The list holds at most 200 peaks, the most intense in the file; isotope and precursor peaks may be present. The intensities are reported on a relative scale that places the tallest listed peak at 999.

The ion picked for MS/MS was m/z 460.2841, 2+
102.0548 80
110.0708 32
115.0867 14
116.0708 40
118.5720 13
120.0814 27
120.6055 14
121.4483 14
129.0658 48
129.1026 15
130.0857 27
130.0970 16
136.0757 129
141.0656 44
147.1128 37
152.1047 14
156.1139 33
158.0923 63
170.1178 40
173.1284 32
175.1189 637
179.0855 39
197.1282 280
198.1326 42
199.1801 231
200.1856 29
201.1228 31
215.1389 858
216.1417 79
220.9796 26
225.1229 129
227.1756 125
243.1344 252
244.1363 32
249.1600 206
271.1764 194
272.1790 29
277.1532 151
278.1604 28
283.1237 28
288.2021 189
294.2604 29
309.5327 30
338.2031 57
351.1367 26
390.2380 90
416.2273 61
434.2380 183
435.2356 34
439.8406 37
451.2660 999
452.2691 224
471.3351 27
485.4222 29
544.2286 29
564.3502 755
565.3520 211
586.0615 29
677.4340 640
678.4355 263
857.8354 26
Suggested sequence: ELLIYLR 0.99
Molecular formula: C44H74N10O11 | Theoretical neutral mass: 918.5539 Da | Precursor mass error: -0.2 ppm | Bonds covered: 5 of 6 | Measured neutral mass: 918.554 Da
Fragment assignments: y(1) = 175.1189; y(2) = 288.2021; y(3) = 451.2660; y(4) = 564.3502; y(5) = 677.4340; b(2) = 243.1344; y(1)-17 = 158.0923; y(2)-17 = 271.1764; y(3)-17 = 434.2380; b(2)-18 = 225.1229; b(3)-18 = 338.2031; a(1) = 102.0548; a(2) = 215.1389; int(LL-28) = 199.1801; int(LL) = 227.1756; int(IY-28) = 249.1600; int(IY) = 277.1532; int(LIY) = 390.2380; Y immonium = 136.0757; int(LL-28) isotope = 200.1856; a(2) isotope = 216.1417; b(2) isotope = 244.1363; y(2)-17 isotope = 272.1790; y(3) isotope = 452.2691; y(4) isotope = 565.3520; y(5) isotope = 678.4355

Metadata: Sample conditions: run type: standard. MS2 fragmentation method: HCD. The peptides are synthetic standards.